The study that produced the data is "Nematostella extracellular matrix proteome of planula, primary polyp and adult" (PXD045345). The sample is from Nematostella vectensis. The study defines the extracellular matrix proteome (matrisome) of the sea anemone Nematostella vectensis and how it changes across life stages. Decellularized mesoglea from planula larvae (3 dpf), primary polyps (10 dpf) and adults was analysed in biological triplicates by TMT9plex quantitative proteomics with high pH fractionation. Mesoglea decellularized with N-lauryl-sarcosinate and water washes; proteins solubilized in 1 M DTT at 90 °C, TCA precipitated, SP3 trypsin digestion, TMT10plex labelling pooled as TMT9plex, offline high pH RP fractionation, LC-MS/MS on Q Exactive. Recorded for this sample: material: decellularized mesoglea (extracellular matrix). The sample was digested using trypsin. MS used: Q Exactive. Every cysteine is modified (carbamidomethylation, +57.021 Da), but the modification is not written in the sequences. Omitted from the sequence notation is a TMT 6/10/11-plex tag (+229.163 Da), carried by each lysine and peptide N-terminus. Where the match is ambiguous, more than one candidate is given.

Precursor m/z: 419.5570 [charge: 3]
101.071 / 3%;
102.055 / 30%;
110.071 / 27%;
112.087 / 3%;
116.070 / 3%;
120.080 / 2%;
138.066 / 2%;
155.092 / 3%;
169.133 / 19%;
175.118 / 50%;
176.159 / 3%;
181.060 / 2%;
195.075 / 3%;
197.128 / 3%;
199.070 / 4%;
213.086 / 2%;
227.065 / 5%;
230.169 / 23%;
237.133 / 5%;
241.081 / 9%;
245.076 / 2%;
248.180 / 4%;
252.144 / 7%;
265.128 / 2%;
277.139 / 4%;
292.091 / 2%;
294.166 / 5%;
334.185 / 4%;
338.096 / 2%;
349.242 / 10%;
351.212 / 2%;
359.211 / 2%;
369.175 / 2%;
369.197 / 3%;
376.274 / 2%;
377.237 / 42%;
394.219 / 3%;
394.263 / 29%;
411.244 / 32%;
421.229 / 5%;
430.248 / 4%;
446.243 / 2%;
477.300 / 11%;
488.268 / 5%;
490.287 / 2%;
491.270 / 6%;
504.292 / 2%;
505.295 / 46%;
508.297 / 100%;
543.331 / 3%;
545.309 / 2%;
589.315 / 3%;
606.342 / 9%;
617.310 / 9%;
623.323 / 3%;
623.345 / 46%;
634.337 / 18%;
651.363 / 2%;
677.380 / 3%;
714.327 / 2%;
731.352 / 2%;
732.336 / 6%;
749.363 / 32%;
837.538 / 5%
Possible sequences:
* FQEDPVHR: 99%
PTMs: only the fixed ones | Theoretical neutral mass: 1255.6512 Da | Error: -1.6 ppm | Explained intensity: 75% | Backbone bonds with an ion: 6 of 7 | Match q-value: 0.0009 | Taxon: Nematostella vectensis | Observed mass: 1255.649 Da
Annotation:
imm. Q 101.071
imm. E 102.055
imm. H 110.071
imm. R-NH3 112.087
imm. F 120.080
PV-CO internal 169.133
y1 175.118
PV internal 197.128
DP internal 213.086
ED-H2O internal 227.065
intact tag 230.169
VH internal 237.133
ED internal 245.076
y2-H2O 294.166
PVH internal 334.185
a1 349.242
b1 377.237
y3-NH3 394.219
y3 411.244
a2 477.300
b2-NH3 488.268
y4-H2O 490.287
y4-NH3 491.270
b2 505.295
y4 508.297
a3 606.342
b3-NH3 617.310
y5 623.323
b3 634.337
b4-H2O 731.352
b4-NH3 732.336
b4 749.363